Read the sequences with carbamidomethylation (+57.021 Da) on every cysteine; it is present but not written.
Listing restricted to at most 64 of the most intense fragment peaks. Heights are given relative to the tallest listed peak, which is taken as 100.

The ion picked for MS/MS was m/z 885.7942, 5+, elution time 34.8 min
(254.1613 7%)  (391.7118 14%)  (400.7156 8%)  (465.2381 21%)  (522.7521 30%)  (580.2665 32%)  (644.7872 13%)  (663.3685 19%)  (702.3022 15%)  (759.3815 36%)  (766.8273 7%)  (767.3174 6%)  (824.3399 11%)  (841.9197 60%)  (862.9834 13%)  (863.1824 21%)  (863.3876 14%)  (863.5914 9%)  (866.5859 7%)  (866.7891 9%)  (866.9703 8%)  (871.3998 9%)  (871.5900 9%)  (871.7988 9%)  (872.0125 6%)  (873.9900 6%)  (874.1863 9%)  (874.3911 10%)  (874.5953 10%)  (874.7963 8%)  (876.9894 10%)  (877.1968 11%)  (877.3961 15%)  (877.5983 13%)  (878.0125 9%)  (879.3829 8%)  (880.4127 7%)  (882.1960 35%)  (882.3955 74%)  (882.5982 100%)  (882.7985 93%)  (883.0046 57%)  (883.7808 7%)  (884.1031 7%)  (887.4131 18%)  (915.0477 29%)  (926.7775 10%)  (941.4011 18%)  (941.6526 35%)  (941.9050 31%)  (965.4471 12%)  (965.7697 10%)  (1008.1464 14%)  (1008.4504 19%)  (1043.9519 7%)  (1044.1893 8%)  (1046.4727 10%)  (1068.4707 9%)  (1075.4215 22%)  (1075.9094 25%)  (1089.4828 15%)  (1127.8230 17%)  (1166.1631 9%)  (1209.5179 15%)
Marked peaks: 841.9197 -> y14++ | 759.3815 -> y19+++ | 926.7775 -> y23+++ | 1046.4727 -> y26+++ | 1089.4828 -> y27+++ | 1127.8230 -> y28+++ | 1166.1631 -> y29+++ | 254.1613 -> b2 | 663.3685 -> b6 | 400.7156 -> b7++ | 465.2381 -> b8++ | 522.7521 -> b9++ | 580.2665 -> b10++ | 644.7872 -> b11++ | 702.3022 -> b12++ | 766.8273 -> b13++ | 824.3399 -> b14++ | 1075.4215 -> b18++ | 915.0477 -> b23+++ | 391.7118 -> b7-H2O++ | 882.1960 -> prec-H2O^5 | 882.3955 -> prec-NH3^5 | 882.5982 -> prec-NH3^5 isotope | 882.7985 -> prec-NH3^5 2nd isotope | 883.0046 -> prec-NH3^5 3rd isotope
Proposed sequence: RPSHGKHEDDEDEDEEEDQPRPDHPPQRPSRPEQQEP
Confidence in the match: high
Mods: none; Chemical formula: C180H270N60O72; Monoisotopic mass: 4423.9311 Da; Precursor mass error: +0.8 ppm

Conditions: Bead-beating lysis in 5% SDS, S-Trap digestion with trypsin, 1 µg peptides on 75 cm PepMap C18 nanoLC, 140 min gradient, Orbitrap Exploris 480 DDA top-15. Recorded for this sample: material: tempeh; extract: SDS lysate, S-Trap tryptic peptides. Peptides were produced with trypsin as the protease. These are HCD spectra acquired on Orbitrap Exploris 480.